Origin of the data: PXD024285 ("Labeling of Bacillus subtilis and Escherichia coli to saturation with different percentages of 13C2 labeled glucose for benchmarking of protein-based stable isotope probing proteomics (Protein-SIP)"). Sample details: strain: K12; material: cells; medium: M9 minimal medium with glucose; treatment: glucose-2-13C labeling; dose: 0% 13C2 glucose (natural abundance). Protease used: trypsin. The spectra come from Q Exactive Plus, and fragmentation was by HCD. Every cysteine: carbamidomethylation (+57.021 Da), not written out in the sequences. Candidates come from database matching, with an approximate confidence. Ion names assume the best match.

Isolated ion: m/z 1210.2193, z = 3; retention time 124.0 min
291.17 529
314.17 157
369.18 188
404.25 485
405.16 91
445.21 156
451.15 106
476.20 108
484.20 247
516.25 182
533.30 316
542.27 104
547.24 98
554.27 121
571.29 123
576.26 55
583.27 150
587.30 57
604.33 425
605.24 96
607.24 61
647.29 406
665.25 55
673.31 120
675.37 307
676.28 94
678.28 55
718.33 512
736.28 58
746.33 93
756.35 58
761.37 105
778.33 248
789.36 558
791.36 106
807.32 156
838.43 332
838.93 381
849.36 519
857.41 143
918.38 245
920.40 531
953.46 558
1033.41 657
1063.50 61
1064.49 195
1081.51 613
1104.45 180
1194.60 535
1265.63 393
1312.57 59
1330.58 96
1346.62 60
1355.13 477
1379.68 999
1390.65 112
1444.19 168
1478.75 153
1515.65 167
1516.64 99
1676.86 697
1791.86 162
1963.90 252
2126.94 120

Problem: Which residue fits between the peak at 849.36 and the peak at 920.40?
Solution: The interval measures 71.04 and matches alanine (A), residue mass 71.04.

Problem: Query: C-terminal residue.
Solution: K, that is, lysine.

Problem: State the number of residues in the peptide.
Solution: It has 35 residues.

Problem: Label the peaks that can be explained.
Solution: 1379.68 is y13 | 1676.86 is y16 | 1081.51 is y10 | 953.46 is y9 | 1194.60 is y11 | 920.40 is b9 | 291.17 is y3 | 849.36 is b8 | 404.25 is y4 | 1355.13 is y26 2+ | 604.33 is y6 | 647.29 is b6 | 1265.63 is y12 | 838.93 is y16 2+ | 838.43 is y8 | 533.30 is y5 | 675.37 is y7 | 1963.90 is y19 | 778.33 is b7 | 484.20 is internal PVGDD | 1064.49 is y10-NH3 | 369.18 is internal PVGD | 516.25 is b5 | 1791.86 is y17 | 314.17 is internal LEA | 445.21 is b4 | 1478.75 is y14 | 583.27 is internal PVGDDV | 1390.65 is y27 2+ | 451.15 is internal YGDD | 405.16 is internal AMMA | 1063.50 is y10-H2O | 1346.62 is y26-NH3 2+ | 587.30 is y6-NH3

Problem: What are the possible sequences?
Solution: AMLEAMMAAPVGDDVYGDDPTVNALQDYAAELSGK
Estimated confidence: near certain